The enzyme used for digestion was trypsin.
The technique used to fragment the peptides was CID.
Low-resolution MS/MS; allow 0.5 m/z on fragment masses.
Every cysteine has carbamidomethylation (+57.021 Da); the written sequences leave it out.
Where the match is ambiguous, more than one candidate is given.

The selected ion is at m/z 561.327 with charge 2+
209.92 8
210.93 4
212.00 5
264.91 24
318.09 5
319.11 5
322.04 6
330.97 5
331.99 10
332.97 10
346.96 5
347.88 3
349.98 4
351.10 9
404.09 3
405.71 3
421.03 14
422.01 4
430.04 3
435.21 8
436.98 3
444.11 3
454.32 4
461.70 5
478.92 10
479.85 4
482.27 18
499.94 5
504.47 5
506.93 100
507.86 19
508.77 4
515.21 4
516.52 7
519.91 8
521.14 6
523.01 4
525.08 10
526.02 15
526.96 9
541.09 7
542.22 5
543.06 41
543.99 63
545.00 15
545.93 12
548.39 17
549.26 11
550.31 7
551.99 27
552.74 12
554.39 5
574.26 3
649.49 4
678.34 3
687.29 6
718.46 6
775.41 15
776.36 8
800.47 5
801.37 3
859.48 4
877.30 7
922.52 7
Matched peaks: 322.04 -> y2, 435.21 -> y3, 548.39 -> y4, 718.46 -> y6, 775.41 -> y7, 922.52 -> y8, 526.02 -> y10++, 404.09 -> b5, 574.26 -> b7, 687.29 -> b8, 800.47 -> b9, 776.36 -> y7 13C, 801.37 -> b9 13C
Top hit: AGAFGGLILFR - confident, 99%
PTMs: none; Molecular formula: C54H84N14O12; Theoretical neutral mass: 1120.6393 Da; Bond coverage: 7 of 10; Neutral mass: 1120.639 Da; Specificity: one end was not made by the enzyme